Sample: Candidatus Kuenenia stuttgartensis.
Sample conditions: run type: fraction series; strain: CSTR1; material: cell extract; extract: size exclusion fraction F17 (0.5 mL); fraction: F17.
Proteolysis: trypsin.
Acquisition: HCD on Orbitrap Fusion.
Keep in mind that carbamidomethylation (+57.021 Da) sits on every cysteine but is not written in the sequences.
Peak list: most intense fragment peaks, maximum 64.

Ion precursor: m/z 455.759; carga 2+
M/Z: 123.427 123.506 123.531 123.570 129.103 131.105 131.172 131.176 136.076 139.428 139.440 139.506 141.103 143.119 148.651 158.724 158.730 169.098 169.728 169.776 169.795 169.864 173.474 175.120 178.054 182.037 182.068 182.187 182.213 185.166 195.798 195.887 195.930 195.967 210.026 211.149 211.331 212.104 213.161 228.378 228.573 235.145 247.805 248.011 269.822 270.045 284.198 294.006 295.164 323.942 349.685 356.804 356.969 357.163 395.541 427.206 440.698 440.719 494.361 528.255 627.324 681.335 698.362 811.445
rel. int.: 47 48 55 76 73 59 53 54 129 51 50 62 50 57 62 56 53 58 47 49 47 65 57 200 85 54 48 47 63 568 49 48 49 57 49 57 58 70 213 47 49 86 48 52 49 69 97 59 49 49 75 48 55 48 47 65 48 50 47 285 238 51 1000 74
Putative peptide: VIAVTHDR - 99%
Chemical formula: C39H67N13O12; Explained intensity: 49%; Backbone bonds with an ion: 6 of 7; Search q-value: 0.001; Source protein: Energy-dependent translational throttle protein EttA (oleB, Q1Q5R4); Position in protein: 217-224; Taxon: Kuenenia stuttgartiensis; Observed mass: 909.503 Da; Cleavage: one end was not made by the enzyme
Peak assignments: 698.362 -> y6, 185.166 -> a2, 528.255 -> y4, 627.324 -> y5, 213.161 -> b2, 175.120 -> y1, 284.198 -> b3, 349.685 -> y6++, 811.445 -> y7, 427.206 -> y3, 681.335 -> y6-NH3